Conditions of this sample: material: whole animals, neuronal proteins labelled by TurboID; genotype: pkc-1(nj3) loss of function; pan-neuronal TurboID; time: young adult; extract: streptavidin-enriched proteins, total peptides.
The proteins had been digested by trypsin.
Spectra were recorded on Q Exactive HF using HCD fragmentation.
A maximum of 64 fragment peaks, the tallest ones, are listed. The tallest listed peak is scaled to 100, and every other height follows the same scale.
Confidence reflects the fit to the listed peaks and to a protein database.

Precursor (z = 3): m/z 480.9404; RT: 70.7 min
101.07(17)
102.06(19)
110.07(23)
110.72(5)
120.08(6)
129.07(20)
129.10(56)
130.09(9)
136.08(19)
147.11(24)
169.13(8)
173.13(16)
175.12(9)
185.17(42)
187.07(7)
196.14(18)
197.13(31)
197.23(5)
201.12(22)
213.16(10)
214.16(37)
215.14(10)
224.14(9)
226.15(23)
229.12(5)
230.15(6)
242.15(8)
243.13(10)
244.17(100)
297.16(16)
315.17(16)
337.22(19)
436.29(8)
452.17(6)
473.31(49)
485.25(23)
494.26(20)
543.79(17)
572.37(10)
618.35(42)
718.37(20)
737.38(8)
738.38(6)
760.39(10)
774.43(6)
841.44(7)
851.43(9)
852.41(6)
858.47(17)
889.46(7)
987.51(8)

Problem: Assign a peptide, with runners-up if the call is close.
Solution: QILVEGDNVTKPK (99%)

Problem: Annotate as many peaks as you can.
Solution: a1 at 101.07, immonium E at 102.06, y1-H2O at 129.10, y1-NH3 at 130.09, y1 at 147.11, VT-CO internal at 173.13, LV-CO internal at 185.17, EG internal at 187.07, VT internal at 201.12, LV internal at 213.16, a2 at 214.16, b2-H2O at 224.14, y2-H2O at 226.15, VE internal at 229.12, TK internal at 230.15, b2 at 242.15, y2 at 244.17, NVT-H2O internal at 297.16, NVT internal at 315.17, b3-H2O at 337.22, b4-H2O at 436.29, y4 at 473.31, y9-H2O++ at 485.25, y9++ at 494.26, y10++ at 543.79, y5 at 572.37, b7-H2O at 737.38, b7-NH3 at 738.38, y8-NH3 at 841.44, b8-H2O at 851.43, b8-NH3 at 852.41, y8 at 858.47, y9 at 987.51

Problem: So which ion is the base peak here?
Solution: m/z 244.17 is assigned as y2, that is, the last 2 residues (PK), charge 1+.

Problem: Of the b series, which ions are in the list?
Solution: b2.

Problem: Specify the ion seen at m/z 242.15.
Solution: m/z 242.15 corresponds to b2, i.e. the first 2 residues (QI), charge 1+.